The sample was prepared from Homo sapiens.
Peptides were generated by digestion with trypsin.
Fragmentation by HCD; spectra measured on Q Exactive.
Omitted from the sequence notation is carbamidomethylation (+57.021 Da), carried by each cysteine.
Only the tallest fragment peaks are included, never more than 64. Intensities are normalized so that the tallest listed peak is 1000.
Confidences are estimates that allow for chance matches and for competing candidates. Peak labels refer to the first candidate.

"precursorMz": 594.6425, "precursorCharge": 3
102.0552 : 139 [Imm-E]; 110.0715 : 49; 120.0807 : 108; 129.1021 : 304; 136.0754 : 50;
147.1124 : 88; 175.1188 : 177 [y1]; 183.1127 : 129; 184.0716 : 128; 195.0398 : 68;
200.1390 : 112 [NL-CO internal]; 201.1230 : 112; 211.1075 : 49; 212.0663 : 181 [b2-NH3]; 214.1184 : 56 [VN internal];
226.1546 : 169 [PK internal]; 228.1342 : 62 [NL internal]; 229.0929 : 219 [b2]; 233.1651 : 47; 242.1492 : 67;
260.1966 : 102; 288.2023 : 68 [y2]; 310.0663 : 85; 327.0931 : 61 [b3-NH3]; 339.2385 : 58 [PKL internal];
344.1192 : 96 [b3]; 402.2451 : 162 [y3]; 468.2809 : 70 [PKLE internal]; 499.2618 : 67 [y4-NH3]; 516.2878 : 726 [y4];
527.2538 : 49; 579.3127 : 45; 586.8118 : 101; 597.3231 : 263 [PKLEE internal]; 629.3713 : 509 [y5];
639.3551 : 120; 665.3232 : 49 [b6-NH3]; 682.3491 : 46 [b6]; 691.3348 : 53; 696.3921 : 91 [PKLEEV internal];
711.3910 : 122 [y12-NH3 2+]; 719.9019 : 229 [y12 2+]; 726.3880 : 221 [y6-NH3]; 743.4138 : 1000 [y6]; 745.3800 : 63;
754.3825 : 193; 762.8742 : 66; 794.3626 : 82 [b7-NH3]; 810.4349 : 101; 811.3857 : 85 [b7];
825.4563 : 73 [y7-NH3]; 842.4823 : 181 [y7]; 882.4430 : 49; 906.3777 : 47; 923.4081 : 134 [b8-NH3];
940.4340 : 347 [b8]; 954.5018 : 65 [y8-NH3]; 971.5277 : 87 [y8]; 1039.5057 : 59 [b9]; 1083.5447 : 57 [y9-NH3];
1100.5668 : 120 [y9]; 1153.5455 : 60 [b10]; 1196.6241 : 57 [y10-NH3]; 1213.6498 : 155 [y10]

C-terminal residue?
Arginine [R].

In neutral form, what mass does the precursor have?
Evaluating 3 × (m/z − 1.00728) gives 1780.906 Da.

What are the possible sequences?
#1 NNDPKLEEVNLNNIR, probability 99%

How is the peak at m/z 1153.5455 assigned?
m/z 1153.5455 is b10: the first 10 residues (NNDPKLEEVN), charge 1+.